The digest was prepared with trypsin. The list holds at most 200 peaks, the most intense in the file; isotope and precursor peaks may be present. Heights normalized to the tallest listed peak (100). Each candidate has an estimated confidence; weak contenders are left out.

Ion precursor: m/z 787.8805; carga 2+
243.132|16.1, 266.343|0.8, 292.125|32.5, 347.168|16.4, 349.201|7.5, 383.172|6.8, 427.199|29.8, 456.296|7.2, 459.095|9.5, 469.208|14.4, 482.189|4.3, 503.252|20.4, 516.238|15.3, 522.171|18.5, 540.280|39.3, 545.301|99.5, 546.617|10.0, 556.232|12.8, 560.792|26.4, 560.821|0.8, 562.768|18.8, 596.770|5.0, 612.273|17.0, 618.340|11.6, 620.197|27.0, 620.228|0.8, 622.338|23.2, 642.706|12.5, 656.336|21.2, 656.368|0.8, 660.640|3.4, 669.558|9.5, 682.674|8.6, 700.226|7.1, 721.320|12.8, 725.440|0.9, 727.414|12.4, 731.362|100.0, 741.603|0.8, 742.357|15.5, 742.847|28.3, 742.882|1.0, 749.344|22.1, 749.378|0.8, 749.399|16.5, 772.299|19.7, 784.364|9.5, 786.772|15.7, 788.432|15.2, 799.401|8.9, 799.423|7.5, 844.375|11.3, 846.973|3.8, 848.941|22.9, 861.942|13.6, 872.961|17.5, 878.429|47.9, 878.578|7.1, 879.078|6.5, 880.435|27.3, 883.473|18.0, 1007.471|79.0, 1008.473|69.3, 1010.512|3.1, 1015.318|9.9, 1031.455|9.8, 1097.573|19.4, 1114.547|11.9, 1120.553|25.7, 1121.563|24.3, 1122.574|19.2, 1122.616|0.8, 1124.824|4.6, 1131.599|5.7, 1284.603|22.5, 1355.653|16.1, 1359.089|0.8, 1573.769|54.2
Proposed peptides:
1. GYAYIEFADPSSVR: 0.90
Modified residues: none
Elemental formula: C72H103N17O23
Monoisotopic mass: 1573.7413 Da
Precursor error: +3.3 ppm
Explained intensity: 36%
Bonds covered: 6 of 13
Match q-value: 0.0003
Measured neutral mass: 1573.746 Da
Stretches of unproven order: G1-A3, A8-D9, P10-R14
Marked peaks:
mz,ion
731.362,y7
545.301,y5
1007.471,y9
1008.473,y9+i
878.429,y8
292.125,b3
1120.553,y10
1121.563,y10+i
1122.574,y10+2i
844.375,b7